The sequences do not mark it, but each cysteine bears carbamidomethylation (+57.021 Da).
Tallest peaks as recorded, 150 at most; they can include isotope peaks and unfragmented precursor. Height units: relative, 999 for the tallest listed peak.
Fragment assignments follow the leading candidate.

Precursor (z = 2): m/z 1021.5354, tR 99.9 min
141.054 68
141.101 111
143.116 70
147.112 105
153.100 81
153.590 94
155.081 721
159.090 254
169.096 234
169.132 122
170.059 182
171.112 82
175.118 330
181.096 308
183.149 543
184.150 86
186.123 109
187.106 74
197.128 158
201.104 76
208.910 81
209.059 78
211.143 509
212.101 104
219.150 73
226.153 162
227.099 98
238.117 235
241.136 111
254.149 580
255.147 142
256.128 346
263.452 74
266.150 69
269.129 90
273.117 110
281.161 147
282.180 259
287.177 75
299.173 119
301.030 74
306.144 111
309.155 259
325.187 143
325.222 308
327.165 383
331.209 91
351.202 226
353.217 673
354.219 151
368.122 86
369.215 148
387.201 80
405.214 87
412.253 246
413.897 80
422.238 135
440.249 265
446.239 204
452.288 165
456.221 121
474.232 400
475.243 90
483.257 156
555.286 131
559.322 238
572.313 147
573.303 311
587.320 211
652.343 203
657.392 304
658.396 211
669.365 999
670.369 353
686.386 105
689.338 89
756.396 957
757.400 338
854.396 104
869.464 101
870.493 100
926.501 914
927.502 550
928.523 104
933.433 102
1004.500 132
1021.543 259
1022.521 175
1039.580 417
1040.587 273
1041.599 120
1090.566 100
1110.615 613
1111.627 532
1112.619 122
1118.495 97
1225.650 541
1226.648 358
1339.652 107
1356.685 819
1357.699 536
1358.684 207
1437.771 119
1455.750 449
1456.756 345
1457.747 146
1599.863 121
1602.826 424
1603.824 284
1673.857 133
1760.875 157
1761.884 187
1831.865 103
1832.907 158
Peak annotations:
- int(PA-CO), 141.10
- int(LG-CO), 143.12
- int(PG), 155.08
- int(PA), 169.10
- int(LG), 171.11
- y1, 175.12
- a2, 183.15
- a2 isotope, 184.15
- b2, 211.14
- int(PAS-H2O), 238.12
- int(PAS), 256.13
- b3, 282.18
- int(SAF), 306.14
- int(PASA), 327.17
- y3, 331.21
- b4-H2O, 351.20
- b4, 369.22
- int(SAFV), 405.21
- a5, 412.25
- b5-H2O, 422.24
- b5, 440.25
- int(PASAF), 474.23
- y6-NH3, 555.29
- a6, 559.32
- y6, 572.31
- int(PASAFV), 573.30
- b6, 587.32
- y7-NH3, 652.34
- y7, 669.37
- y7 isotope, 670.37
- b7, 686.39
- y8, 756.40
- y8 isotope, 757.40
- y10, 926.50
- y10 isotope, 927.50
- parent++, 1021.54
- y11, 1039.58
- y11 isotope, 1040.59
- y11 2nd isotope, 1041.60
- y12, 1110.62
- y12 isotope, 1111.63
- y13, 1225.65
- y13 isotope, 1226.65
- y14-NH3, 1339.65
- y14, 1356.69
- y14 isotope, 1357.70
- y15, 1455.75
- y15 isotope, 1456.76
- y15 2nd isotope, 1457.75
- y16, 1602.83
- y16 isotope, 1603.82
- y17, 1673.86
- y18, 1760.88
- y18 isotope, 1761.88
Best candidate: LPASAFVMDALGISPPGSGVR
Match probability: 99%
Chemical formula: C91H148N24O27S | Calculated mass: 2041.0666 Da | Explained intensity: 67% | Backbone bonds with an ion: 15 of 20 | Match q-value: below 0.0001 | Source protein: Uncharacterized protein (NITMOv2_4591, A0A0K2GJ39) | Position in protein: 136-156 | Measured neutral mass: 2041.056 Da | Order not fixed by the main ion series: L1-P2, G12-I13, P16-S18, G19-V20

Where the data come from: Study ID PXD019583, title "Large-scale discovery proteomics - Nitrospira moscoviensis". The sample was prepared from Nitrospira moscoviensis. Deep discovery proteomics of the nitrite-oxidizing bacterium Nitrospira moscoviensis grown on nitrite in a membrane bioreactor, to confirm expression of a genome-scale metabolic model. A soluble/whole-cell protein digest was split into 8 high pH reversed-phase fractions, and a membrane protein fraction was digested with five protease schemes; each was injected in duplicate. Conditions of this sample: run type: fraction series; strain: M-1; genome: NZ_CP011801.1; material: cells; medium: NOB mineral salts medium with nitrite; setting: membrane bioreactor, steady state; extract: soluble protein fraction, high pH reversed-phase fractionated; fraction: high pH fraction 8. Enzymatic digestion was performed using trypsin. Spectra from Q Exactive.